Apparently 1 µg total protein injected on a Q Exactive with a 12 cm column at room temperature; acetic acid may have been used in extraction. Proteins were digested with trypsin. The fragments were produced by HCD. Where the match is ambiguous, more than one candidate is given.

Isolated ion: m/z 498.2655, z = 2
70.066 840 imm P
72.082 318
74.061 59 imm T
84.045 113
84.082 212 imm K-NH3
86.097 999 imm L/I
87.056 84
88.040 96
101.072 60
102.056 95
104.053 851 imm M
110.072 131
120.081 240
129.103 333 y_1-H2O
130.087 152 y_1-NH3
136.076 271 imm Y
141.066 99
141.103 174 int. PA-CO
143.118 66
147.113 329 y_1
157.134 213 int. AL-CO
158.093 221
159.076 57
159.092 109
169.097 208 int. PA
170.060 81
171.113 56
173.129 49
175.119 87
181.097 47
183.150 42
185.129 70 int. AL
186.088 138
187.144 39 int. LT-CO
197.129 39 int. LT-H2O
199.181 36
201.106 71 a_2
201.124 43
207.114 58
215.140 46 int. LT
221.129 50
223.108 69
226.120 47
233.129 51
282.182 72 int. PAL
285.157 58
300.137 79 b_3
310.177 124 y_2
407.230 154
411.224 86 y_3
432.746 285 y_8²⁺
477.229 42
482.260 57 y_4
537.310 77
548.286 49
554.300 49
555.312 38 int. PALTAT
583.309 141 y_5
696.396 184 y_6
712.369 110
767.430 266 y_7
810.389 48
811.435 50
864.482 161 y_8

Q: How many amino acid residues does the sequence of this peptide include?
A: 9 amino acid residues.

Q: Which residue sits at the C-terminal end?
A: K = lysine.

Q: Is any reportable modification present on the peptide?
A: The answer is no.

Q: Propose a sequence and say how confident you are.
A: MPALTATYK 99%

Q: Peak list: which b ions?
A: b3.

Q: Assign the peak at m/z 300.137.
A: Assignment for m/z 300.137: b_3, i.e. the first 3 residues (MPA), charge 1+.